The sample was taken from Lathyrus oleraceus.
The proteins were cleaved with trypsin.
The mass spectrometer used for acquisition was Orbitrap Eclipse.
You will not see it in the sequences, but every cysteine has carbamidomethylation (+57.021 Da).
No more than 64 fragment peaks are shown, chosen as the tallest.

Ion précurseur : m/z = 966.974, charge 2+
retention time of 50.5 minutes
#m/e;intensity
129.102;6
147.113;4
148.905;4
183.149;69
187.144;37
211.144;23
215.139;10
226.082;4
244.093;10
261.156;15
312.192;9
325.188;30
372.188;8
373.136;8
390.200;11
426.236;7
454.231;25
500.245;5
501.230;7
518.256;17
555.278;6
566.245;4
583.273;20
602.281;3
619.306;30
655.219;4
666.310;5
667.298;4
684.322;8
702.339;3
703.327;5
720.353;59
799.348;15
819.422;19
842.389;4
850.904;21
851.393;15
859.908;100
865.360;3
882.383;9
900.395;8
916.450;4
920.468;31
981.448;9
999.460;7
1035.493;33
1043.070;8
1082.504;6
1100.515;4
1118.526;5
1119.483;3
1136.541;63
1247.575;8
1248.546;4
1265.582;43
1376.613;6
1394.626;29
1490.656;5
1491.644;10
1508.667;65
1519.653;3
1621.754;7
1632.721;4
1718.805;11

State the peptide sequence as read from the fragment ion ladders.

Neutral precursor mass: 1931.933 Da, from m/z 966.974 at charge 2+.

y series, reading in from the C-terminus, initial value water plus a proton (19.018):
y1 147.113: +128.095 = K
y2 261.156: +114.043 = N
y3 390.200: +129.044 = E
y4 518.256: +128.056 = Q
y5 619.306: +101.050 = T
y6 720.353: +101.047 = T
y7 819.422: +99.069 = V
y8 920.468: +101.046 = T
y9 1035.493: +115.025 = D
y10 1136.541: +101.048 = T
y11 1265.582: +129.041 = E
y12 1394.626: +129.044 = E
y13 1508.667: +114.041 = N
y14 1621.754: +113.087 = L/I
y15 1718.805: +97.051 = P
MH+ exceeds the last y ion by 214.14, corresponding to a gap consistent with L/I + T

Start at 1.007 (a proton) and follow the b series from the N-terminus:
b2 215.139: +214.132 = a gap consistent with L/I + T
b3 312.192: +97.053 = P

What the steps support is [214.132]PLNEETDTVTTQENK; they leave the rest open. Each L may be isoleucine.

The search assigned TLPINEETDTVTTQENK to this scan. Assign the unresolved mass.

214.132 = TL (calculated 214.132)
Total: 1931.932 Da calculated, 1931.933 Da from the precursor.

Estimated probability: 0.99
Peaks accounted for:
  129.102 y1-H2O
  147.113 y1
  183.149 internal LP-CO
  187.144 a2
  211.144 internal LP
  215.139 b2
  226.082 internal NE-H2O
  244.093 internal NE
  261.156 y2
  312.192 b3
  325.188 internal PIN
  372.188 y3-H2O
  373.136 internal NEE
  390.200 y3
  454.231 internal PINE
  500.245 y4-H2O
  501.230 y4-NH3
  518.256 y4
  583.273 internal PINEE
  602.281 y5-NH3
  619.306 y5
  684.322 internal PINEET
  702.339 y6-H2O
  703.327 y6-NH3
  720.353 y6
  819.422 y7
  850.904 y15-H2O²⁺
  851.393 y15-NH3²⁺
  859.908 y15²⁺
  916.450 y16²⁺
  920.468 y8
  1035.493 y9
  1118.526 y10-H2O
  1136.541 y10
  1247.575 y11-H2O
  1265.582 y11
  1376.613 y12-H2O
  1394.626 y12
  1490.656 y13-H2O
  1491.644 y13-NH3
  1508.667 y13
  1621.754 y14
  1718.805 y15